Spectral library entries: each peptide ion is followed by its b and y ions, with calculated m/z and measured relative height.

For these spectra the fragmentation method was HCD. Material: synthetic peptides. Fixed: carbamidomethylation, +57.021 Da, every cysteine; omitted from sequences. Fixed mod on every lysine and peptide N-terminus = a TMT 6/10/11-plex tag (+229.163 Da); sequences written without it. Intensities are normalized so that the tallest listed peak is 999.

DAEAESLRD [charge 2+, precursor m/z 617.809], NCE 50
134.045[30] y1
290.146[110] y2
345.197[509] b1
403.230[40] y3
416.234[330] b2
490.262[160] y4
545.277[999] b3
616.314[599] b4
690.342[120] y6
745.357[450] b5
832.389[100] b6
890.421[160] y8
945.473[40] b7

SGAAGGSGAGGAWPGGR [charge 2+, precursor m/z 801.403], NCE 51
175.119[789] y1
232.140[120] y2
289.162[80] y3
317.202[669] b1
374.224[919] b2
386.215[739] y4
445.261[999] b3
516.298[629] b4
572.294[110] y5
573.319[380] b5
630.341[370] b6
643.331[50] y6
700.353[40] y7
717.373[230] b7
757.374[50] y8
774.394[440] b8
828.411[20] y9
845.431[160] b9
885.433[30] y10
902.453[230] b10
959.474[230] b11
1030.511[30] b12
1086.508[30] y13

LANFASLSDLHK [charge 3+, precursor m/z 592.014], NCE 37
257.171[859] y2 2+
313.713[230] y3 2+
343.254[130] b1
371.226[90] y4 2+
376.276[999] y1
414.291[130] b2
414.742[130] y5 2+
471.285[40] y6 2+
513.335[909] y2
514.801[40] y7 2+
528.334[639] b3
550.319[20] y8 2+
623.853[10] y9 2+
626.419[280] y3
675.403[569] b4
680.875[10] y10 2+
699.883[20] b11 2+
716.393[50] y11 2+
741.446[210] y4
746.440[440] b5
828.478[380] y5
833.472[569] b6
941.562[70] y6
946.556[80] b7
1028.594[130] y7
1033.588[50] b8
1099.631[30] y8
1148.615[420] b9
1246.699[10] y9
1261.699[80] b10

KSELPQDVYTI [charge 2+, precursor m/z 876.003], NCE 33
233.150[50] y2
396.213[10] y3
507.323[20] b5 2+
571.353[50] b6 2+
587.428[20] b1
628.866[999] b7 2+
678.400[460] b8 2+
759.932[190] b9 2+
803.503[40] b3
810.456[60] b10 2+
835.420[10] y7
916.587[80] b4
1256.725[30] b7
1355.793[20] b8

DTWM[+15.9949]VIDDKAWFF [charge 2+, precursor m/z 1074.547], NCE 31
345.197[70] b1
446.245[40] b2
632.324[30] b3
789.916[30] b9 2+
825.434[70] b10 2+
878.428[30] b5
918.474[100] b11 2+
927.529[100] y5
991.512[20] b6
992.008[60] b12 2+
1042.556[999] y6
1106.539[20] b7
1157.583[60] y7
1221.566[30] b8
1270.667[30] y8
1369.735[20] y9

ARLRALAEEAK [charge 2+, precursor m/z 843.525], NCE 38
301.207[110] b1
376.276[849] y1
447.313[999] y2
457.308[280] b2
555.851[330] b8 2+
570.393[90] b3
576.355[719] y3
620.372[579] b9 2+
655.891[220] b10 2+
693.425[130] y10 2+
705.398[170] y4
726.494[180] b4
776.435[290] y5
889.519[180] y6
960.556[330] y7
1110.694[370] b8
1116.657[160] y8
1229.741[190] y9
1239.737[230] b9

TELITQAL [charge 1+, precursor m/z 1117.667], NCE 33
132.102[10] y1
331.218[110] b1
460.260[599] b2
573.345[999] b3
686.429[809] b4
787.476[370] b5
915.535[360] b6
986.572[230] b7

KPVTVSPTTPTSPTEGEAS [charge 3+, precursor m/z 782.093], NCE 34
106.050[20] y1
177.087[60] y2
294.218[10] b1 2+
363.151[20] y4
392.278[20] b3 2+
442.802[60] b4 2+
492.194[20] y5
492.336[110] b5 2+
535.852[300] b6 2+
587.428[130] b1
634.903[300] b8 2+
685.426[999] b9 2+
690.294[90] y7
777.326[10] y8
783.549[20] b3
784.477[250] b11 2+
827.993[260] b12 2+
884.597[30] b4
927.043[40] b14 2+
975.427[20] y10
983.665[100] b5
991.564[20] b15 2+
1020.075[10] b16 2+
1070.697[170] b6
1268.798[40] b8
1369.846[110] b9

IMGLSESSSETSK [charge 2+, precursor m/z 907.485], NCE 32
343.254[999] b1
376.276[390] y1
463.308[300] y2
474.295[579] b2
531.316[440] b3
564.355[480] y3
644.400[480] b4
693.398[130] y4
731.432[240] b5
736.361[40] y12 2+
780.430[210] y5
860.475[400] b6
867.462[270] y6
947.507[190] b7
954.494[480] y7
1034.539[100] b8
1083.537[230] y8
1121.571[70] b9
1170.569[519] y9
1250.614[190] b10
1283.653[130] y10
1340.674[430] y11
1351.661[120] b11
1438.693[80] b12
1471.715[629] y12

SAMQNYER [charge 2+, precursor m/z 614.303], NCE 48
175.119[959] y1
304.162[100] y2
317.202[420] b1
388.239[999] b2
467.225[100] y3
519.280[789] b3
581.268[60] y4
647.338[470] b4
709.326[40] y5
761.381[300] b5
840.367[50] y6
911.404[70] y7

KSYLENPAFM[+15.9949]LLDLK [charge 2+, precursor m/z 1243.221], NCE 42
376.276[509] y1
489.360[999] y2
587.428[460] b1
604.387[220] y3
645.877[80] b7 2+
674.460[260] b2
681.395[200] b8 2+
717.471[120] y4
754.929[60] b9 2+
830.555[110] y5
837.523[340] b3
950.608[260] b4
1079.650[300] b5
1193.693[480] b6
1290.746[70] b7
1361.783[90] b8

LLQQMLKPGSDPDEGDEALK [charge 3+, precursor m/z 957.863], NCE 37
343.254[400] b1
376.276[400] y1
456.338[250] b2
489.360[160] y2
560.397[200] y3
584.397[190] b3
601.809[20] y9 2+
657.423[759] b7 2+
689.440[250] y4
712.456[200] b4
734.460[30] b9 2+
777.976[50] b10 2+
779.875[40] y13 2+
804.466[40] y5
835.489[999] b11 2+
843.496[180] b5
861.488[140] y6
941.529[100] b13 2+
956.580[170] b6
990.531[180] y7
1006.050[20] b14 2+
1015.046[30] y15 2+
1080.567[30] y16 2+
1092.075[50] b16 2+
1105.557[20] y8
1144.596[20] y17 2+
1202.610[509] y9
1248.656[20] b19 2+
1265.167[30] y19 2+
1313.838[90] b7
1558.743[100] y13

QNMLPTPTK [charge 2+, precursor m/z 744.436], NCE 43
358.229[460] b1
376.276[400] y1
443.284[20] y6 2+
472.272[999] b2
477.323[90] y2
574.376[759] y3
603.312[719] b3
675.424[100] y4
716.396[240] b4
772.477[290] y5
813.449[20] b5
885.561[30] y6
914.497[30] b6
1130.644[10] y8

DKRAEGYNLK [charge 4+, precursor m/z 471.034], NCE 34
245.184[40] y2 2+
286.857[70] b3 3+
310.536[30] b4 3+
345.197[220] b1
351.731[30] b2 2+
353.550[280] b5 3+
372.557[140] b6 3+
376.276[999] y1
426.912[130] b7 3+
429.782[10] b3 2+
464.926[799] b8 3+
489.360[410] y2
502.621[150] b9 3+
512.980[390] y9 3+
529.822[30] b5 2+
558.332[70] b6 2+
590.338[30] y8 2+
603.403[160] y3
639.864[90] b7 2+
696.885[350] b8 2+
753.427[50] b9 2+
766.466[20] y4
823.488[50] y5
1023.567[10] y7